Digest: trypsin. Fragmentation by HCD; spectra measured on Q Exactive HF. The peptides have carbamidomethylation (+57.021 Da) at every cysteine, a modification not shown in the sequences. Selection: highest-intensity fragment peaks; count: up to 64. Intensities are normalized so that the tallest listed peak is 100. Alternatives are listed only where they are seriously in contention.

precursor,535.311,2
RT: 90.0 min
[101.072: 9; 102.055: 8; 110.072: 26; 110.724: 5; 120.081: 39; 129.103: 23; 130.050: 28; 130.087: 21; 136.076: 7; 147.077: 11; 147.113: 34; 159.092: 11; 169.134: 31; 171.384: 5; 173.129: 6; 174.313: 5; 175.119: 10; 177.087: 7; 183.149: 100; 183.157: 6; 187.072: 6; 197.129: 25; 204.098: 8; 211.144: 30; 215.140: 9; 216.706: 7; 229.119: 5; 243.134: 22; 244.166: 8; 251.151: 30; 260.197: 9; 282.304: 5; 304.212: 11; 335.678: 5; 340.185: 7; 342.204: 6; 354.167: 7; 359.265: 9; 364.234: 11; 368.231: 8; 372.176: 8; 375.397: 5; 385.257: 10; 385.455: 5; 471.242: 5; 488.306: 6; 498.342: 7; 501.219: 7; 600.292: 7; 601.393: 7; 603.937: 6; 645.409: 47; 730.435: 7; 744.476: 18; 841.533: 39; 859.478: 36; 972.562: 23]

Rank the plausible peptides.
PLEELEVLK
How sure: 99%

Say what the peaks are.
immonium E at 102.055, y1-H2O at 129.103, y1-NH3 at 130.087, y1 at 147.113, a2 at 183.149, b2 at 211.144, y2 at 260.197, b3 at 340.185, internal LEV at 342.204, internal LEE-H2O at 354.167, y3 at 359.265, internal LEE at 372.176, internal ELEV at 471.242, y4 at 488.306, internal EELE at 501.219, y5 at 601.393, y6 at 730.435, y7 at 859.478, y8 at 972.562

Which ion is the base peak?
The peak at m/z 183.149 comes from a2, that is, the first 2 residues (PL), charge 1+, minus CO.